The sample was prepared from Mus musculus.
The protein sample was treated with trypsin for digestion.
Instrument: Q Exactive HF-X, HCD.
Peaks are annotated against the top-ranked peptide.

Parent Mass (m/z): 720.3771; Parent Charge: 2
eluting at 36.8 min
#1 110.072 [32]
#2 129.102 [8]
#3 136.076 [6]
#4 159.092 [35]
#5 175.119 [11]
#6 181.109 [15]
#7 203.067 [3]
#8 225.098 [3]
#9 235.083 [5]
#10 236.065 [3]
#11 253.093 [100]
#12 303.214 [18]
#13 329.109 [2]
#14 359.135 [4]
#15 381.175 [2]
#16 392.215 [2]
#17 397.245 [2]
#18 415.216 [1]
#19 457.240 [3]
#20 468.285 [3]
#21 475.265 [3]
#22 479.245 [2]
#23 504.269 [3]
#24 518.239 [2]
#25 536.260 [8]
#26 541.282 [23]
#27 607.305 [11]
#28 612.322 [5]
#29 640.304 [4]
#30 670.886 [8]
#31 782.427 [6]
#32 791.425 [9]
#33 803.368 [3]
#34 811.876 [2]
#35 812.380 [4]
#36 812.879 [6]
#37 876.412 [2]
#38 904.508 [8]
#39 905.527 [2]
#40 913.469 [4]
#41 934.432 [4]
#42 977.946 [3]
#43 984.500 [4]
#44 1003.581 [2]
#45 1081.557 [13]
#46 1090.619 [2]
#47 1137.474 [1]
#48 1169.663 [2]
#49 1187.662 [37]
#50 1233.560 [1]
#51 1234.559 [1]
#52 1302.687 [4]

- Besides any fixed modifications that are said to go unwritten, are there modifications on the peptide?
  No modifications to list.

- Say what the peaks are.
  {"H immonium": 110.072, "y(1)-18": 129.102, "a(2)": 225.098, "b(2)-18": 235.083, "b(2)": 253.093, "y(4)": 392.215, "internal PSVI": 397.245, "y(5)": 479.245, "b(5)-18": 518.239, "y(7)": 607.305, "y(9)": 791.425, "y(10)": 904.508, "y(11)": 1003.581, "y(12)": 1090.619, "y(13)-18": 1169.663, "y(13)": 1187.662, "y(14)": 1302.687}

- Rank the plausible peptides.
  1. HDPSVIAIAGSSSAK (confident)

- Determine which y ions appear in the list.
  y4, y5, y7, y9, y10, y11, y12, y13 and y14.